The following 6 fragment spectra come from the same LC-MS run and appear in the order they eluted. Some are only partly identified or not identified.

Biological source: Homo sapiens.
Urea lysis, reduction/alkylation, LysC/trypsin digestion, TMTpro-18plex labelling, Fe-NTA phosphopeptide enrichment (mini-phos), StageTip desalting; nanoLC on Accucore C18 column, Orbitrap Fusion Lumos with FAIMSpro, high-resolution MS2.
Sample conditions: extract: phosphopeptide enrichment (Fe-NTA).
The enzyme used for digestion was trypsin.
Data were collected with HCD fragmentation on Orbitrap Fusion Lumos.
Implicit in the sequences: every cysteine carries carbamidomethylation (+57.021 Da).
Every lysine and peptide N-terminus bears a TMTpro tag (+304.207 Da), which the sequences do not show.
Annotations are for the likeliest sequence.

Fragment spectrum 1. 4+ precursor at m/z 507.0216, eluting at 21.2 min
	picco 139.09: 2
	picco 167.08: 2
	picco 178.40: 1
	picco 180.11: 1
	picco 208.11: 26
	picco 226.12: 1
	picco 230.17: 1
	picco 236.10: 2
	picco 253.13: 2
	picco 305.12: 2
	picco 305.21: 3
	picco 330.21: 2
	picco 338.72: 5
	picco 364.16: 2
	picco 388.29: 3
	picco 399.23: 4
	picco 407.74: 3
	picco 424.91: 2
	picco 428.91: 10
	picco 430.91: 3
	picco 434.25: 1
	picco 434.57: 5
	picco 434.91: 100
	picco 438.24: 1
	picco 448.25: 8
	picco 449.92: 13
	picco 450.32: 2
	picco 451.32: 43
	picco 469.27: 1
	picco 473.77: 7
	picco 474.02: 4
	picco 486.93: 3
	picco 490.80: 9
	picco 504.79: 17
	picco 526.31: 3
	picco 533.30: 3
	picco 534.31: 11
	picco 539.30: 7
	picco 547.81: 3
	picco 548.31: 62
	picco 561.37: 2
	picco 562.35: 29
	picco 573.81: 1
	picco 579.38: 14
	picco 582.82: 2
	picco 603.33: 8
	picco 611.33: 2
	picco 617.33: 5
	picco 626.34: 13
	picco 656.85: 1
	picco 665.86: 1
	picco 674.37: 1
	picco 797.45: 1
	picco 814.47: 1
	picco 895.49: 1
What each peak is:
y(1)	451.32
y(2)	579.38
y(3)^2	338.72
b(5)	895.49
b(5)^2	448.25
b(6)^2	504.79
y(2)-H2O	561.37
y(2)-NH3	562.35
y(3)-NH3^2	330.21
b(7)-H3PO4^2	539.30
b(8)-H3PO4^2	582.82
b(9)-H3PO4^2	626.34
intact tag	305.21
Sequences that fit:
  RYPSSIS(ph)SSPQK	low, 45%
  RYPSSISSS(ph)PQK	very low, 30%
  RYPSSISS(ph)SPQK	very low, 20%
Same sequence; the site is what is uncertain.

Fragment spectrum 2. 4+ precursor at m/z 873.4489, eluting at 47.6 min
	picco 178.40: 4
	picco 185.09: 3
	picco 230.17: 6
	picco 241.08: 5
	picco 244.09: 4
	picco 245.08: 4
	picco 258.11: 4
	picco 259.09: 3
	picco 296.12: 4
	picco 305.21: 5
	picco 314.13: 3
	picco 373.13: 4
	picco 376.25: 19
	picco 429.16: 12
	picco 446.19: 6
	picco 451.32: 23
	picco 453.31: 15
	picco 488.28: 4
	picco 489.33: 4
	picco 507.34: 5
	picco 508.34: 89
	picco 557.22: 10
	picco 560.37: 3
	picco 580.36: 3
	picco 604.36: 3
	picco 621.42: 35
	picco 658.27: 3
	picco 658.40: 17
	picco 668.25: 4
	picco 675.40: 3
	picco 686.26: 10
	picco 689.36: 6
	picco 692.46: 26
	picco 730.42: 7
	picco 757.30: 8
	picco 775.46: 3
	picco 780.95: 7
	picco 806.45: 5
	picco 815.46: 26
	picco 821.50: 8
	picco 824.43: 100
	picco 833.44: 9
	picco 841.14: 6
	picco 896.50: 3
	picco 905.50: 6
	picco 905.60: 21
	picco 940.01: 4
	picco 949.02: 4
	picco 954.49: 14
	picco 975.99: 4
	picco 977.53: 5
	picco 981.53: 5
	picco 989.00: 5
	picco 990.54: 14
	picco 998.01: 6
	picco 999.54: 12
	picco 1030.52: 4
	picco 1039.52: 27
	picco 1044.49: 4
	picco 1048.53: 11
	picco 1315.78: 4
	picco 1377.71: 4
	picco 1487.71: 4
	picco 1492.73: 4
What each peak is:
y(1)	451.32
y(2)	508.34
y(3)	621.42
y(4)	692.46
y(5)	821.50
y(10)	1377.71
y(10)^2	689.36
b(1)	376.25
b(3)	905.60
b(3)^2	453.31
b(7)	1315.78
b(7)^2	658.40
b(9)^2	730.42
b(10)^2	780.95
b(11)-H3PO4^2	815.46
b(13)-H2O^2	954.49
b(14)-H2O^2	998.01
b(15)-H2O^2	1048.53
PS internal	185.09
DQ internal	244.09
ED internal	245.08
QE internal	258.11
PTD-H2O internal	296.12
PTD internal	314.13
EDQ internal	373.13
PSED internal	429.16
PSEDQ internal	557.22
PSEDQE internal	686.26
intact tag	305.21
Sequences that fit:
  APKPPTDGSTS(ph)PTSTPSEDQEALGK	fairly high, 90%
Mods: phosphorylation on S11
Intensity explained: 58%

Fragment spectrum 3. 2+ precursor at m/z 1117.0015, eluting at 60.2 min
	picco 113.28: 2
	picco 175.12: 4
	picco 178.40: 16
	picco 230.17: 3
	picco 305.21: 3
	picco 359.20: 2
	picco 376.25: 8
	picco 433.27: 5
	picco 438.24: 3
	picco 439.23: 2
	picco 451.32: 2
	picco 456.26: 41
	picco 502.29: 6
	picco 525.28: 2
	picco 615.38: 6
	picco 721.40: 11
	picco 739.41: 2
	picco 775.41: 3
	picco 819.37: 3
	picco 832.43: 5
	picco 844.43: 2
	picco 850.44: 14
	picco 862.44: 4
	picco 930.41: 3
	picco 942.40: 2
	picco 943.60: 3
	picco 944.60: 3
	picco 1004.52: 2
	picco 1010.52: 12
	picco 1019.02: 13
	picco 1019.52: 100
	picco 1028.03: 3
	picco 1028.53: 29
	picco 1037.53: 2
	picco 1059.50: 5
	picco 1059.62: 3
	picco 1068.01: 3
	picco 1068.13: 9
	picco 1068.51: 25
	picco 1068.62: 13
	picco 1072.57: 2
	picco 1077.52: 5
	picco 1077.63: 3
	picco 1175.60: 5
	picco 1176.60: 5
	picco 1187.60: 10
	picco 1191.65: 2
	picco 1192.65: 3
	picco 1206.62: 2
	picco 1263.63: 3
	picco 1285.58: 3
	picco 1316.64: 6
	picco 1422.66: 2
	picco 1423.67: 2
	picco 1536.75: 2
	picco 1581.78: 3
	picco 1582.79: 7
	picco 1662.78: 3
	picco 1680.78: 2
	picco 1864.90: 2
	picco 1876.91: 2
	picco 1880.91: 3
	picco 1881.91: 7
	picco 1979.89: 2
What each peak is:
y(1)	175.12
y(3)	359.20
y(4)	456.26
y(7)	819.37
b(1)	376.25
b(2)	433.27
b(9)	1285.58
y(4)-H2O	438.24
y(4)-NH3	439.23
y(5)-H3PO4	525.28
y(7)-H3PO4	721.40
y(8)-H3PO4	850.44
y(8)-H2O	930.41
y(11)-H3PO4	1175.60
y(13)-H3PO4	1422.66
b(3)-H3PO4	502.29
b(4)-H3PO4	615.38
b(5)-H3PO4	775.41
b(6)-H3PO4	862.44
b(6)-H2O	942.40
b(8)-H3PO4	1072.57
b(9)-H3PO4	1187.60
b(10)-H3PO4	1316.64
parent-H3PO4^2	1068.01
intact tag	305.21
y(11)-H3PO4 13C	1176.60
y(13)-H3PO4 13C	1423.67
Sequences that fit:
  AGS(ph)LCSPLDEPVS(ph)PPSR	high, 99%
Mods: phosphorylation on S3 and phosphorylation on S13
Intensity explained: 34%

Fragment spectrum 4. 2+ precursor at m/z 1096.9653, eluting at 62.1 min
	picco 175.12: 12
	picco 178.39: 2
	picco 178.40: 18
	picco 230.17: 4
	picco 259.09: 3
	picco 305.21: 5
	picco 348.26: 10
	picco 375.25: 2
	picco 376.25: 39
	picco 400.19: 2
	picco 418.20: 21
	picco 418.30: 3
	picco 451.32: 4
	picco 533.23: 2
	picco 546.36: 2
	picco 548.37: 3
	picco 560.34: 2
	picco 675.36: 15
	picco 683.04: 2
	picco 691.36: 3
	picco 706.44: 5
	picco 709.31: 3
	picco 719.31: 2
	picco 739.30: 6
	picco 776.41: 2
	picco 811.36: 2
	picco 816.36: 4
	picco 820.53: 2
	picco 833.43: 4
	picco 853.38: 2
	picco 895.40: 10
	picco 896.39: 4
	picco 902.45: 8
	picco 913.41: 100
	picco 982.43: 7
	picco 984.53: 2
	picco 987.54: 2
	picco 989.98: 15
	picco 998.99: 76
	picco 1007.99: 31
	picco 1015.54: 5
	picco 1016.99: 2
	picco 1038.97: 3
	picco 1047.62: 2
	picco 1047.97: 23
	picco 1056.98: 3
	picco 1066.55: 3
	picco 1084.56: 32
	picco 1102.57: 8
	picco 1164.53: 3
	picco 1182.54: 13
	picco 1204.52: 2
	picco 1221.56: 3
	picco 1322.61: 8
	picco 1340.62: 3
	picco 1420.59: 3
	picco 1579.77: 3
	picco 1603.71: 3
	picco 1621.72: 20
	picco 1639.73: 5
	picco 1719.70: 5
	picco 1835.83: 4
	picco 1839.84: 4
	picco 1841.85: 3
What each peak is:
y(1)	175.12
y(3)	418.20
y(4)	533.23
y(5)	719.31
y(6)	816.36
y(7)	913.41
b(1)	376.25
b(3)	560.34
b(4)	675.36
b(5)	776.41
b(6)	833.43
y(3)-H2O	400.19
y(7)-H2O	895.40
y(7)-NH3	896.39
y(12)-H3PO4	1420.59
y(15)-H3PO4	1719.70
b(7)-H3PO4	902.45
b(8)-H3PO4	1015.54
b(9)-H3PO4	1182.54
a(1)	348.26
parent-H3PO4^2	1047.97
PPWDQD internal	739.30
intact tag	305.21
Sequences that fit:
  APSDTGS(ph)LS(ph)PPWDQDR	high, 99%
Mods: phosphorylation on S7 and phosphorylation on S9
Intensity explained: 49%

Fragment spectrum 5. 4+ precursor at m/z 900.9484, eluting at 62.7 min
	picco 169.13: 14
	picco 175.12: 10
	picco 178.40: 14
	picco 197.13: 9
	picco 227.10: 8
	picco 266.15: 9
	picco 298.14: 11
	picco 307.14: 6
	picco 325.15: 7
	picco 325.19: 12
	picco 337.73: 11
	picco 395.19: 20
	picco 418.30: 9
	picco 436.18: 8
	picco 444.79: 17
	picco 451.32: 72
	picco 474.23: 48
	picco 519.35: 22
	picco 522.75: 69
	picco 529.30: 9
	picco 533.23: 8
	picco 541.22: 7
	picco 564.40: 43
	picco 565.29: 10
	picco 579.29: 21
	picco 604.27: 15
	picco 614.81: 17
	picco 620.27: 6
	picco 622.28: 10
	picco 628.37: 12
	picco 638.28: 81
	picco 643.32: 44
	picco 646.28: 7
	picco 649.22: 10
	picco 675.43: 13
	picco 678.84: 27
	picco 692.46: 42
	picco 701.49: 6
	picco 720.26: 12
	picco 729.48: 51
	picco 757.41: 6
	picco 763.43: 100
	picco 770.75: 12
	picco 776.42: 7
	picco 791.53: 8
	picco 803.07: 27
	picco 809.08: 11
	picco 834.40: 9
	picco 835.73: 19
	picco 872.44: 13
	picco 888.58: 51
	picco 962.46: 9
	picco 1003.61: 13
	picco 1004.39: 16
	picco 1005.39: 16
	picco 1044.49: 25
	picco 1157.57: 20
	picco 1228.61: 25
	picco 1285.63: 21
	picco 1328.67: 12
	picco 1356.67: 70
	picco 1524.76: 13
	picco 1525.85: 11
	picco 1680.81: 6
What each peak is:
y(1)	451.32
y(2)	564.40
y(3)	692.46
y(4)	791.53
y(5)	888.58
y(5)^2	444.79
y(6)	1003.61
y(11)	1525.85
y(11)^2	763.43
b(2)	529.30
b(3)	628.37
b(4)	757.41
b(5)	872.44
b(7)	1044.49
b(7)^2	522.75
b(8)	1157.57
b(8)^2	579.29
b(9)	1228.61
b(9)^2	614.81
b(10)	1285.63
b(10)^2	643.32
b(11)	1356.67
b(11)^2	678.84
b(13)	1524.76
y(3)-NH3	675.43
b(15)-H3PO4	1680.81
a(11)	1328.67
PV-CO internal	169.13
PV internal	197.13
PE internal	227.10
APP internal	266.15
PEA internal	298.14
PVQ internal	325.19
PEAP internal	395.19
PAEQD internal	541.22
PPAEQD internal	638.28
PASS(ph)PE internal	649.22
Sequences that fit:
  SHVEDGDIAGAPASS(ph)PEAPPAEQDPVQLK	medium, 75%
  SHVEDGDIAGAPAS(ph)SPEAPPAEQDPVQLK	very low, 20%
Same sequence; the site is what is uncertain.

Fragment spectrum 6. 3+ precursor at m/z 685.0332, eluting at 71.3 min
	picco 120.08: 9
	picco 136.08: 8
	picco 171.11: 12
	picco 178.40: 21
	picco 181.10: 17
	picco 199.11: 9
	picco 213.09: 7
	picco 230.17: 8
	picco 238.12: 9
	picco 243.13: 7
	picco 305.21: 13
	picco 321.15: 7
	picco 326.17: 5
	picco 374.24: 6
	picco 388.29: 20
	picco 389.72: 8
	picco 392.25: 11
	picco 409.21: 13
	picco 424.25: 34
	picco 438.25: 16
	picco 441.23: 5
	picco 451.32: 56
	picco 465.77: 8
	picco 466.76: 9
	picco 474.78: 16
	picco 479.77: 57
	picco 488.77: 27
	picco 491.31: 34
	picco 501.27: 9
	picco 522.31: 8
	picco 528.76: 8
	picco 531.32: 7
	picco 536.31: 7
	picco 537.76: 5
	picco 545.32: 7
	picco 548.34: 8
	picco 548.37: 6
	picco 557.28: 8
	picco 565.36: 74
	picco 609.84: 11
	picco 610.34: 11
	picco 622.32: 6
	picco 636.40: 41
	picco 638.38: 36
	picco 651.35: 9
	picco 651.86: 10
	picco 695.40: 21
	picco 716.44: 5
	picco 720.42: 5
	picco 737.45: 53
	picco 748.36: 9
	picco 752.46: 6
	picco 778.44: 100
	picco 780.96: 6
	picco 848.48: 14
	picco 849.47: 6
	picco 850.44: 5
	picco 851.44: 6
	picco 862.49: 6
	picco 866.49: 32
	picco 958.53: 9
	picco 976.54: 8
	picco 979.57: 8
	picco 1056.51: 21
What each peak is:
y(1)	451.32
y(2)	565.36
y(3)	636.40
y(4)	737.45
y(5)	866.49
y(6)	979.57
b(1)	392.25
b(2)	491.31
b(3)	638.38
b(4)	695.40
y(2)-NH3	548.34
y(4)-NH3	720.42
y(5)-H2O	848.48
y(5)-NH3	849.47
b(5)-H3PO4	778.44
b(7)-H3PO4	976.54
b(7)-H2O	1056.51
PT-CO internal	171.11
PT-H2O internal	181.10
PT internal	199.11
LE internal	243.13
PTLE internal	441.23
Imm-F	120.08
intact tag	305.21
Sequences that fit:
  SVFGT(ph)PTLETANK	high, 99%
Mods: phosphorylation on T5
Intensity explained: 57%